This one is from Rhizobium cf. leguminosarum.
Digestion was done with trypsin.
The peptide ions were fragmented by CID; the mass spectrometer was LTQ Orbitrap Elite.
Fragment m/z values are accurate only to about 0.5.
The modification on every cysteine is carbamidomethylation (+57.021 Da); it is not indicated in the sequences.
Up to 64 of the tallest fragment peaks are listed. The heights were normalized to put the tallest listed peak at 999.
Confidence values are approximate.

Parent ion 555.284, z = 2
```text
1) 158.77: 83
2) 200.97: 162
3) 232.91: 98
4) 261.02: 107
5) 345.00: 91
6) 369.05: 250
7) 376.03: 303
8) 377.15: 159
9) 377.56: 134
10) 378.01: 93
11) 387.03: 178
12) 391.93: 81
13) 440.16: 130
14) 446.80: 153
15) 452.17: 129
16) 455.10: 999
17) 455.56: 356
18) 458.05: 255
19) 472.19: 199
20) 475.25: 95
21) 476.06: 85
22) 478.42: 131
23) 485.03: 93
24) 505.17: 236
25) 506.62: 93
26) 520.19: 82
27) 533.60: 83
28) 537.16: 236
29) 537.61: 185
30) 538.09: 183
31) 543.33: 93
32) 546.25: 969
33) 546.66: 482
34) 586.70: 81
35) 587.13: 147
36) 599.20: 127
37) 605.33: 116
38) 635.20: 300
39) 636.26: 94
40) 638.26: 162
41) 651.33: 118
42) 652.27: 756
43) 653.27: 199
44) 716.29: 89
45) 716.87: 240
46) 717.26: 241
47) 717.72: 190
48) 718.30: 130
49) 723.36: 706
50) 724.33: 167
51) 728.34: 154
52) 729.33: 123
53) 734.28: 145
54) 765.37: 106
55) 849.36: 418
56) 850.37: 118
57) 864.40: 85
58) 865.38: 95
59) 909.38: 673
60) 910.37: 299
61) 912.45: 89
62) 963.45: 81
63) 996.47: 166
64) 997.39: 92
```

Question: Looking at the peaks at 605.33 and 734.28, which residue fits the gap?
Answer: Here the gap is 128.95, a match for glutamate (E) with its residue mass of 129.04.

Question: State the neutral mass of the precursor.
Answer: Using (m/z − 1.00728) × 2, the mass is 1108.553 Da.

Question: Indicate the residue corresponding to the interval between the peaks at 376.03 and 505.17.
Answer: For a gap of 129.14, the match is glutamate (E), with residue mass 129.04.

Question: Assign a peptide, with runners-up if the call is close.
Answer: LSWAFETQK [high]

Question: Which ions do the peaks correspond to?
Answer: 200.97: b(2), 369.05: b(3)-H2O, 376.03: y(3), 387.03: b(3), 440.16: b(4)-H2O, 455.10: y(7) 2+, 458.05: b(4), 505.17: y(4), 546.25: parent-H2O 2+, 587.13: b(5)-H2O, 605.33: b(5), 635.20: y(5)-NH3, 636.26: y(5)-NH3 isotope, 652.27: y(5), 653.27: y(5) isotope, 716.29: b(6)-H2O, 723.36: y(6), 724.33: y(6) isotope, 734.28: b(6), 909.38: y(7), 910.37: y(7) isotope, 963.45: b(8), 996.47: y(8), 997.39: y(8) isotope

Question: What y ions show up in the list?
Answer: y3, y4, y5, y6, y7 and y8.

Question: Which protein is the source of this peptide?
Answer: phosphoserine transaminase (A4A59_34445, A0A154I9F8, Rhizobium leguminosarum), residues 376 to 384; number of other genes with the same peptide: 20.

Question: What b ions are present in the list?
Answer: b2, b3, b4, b5, b6 and b8.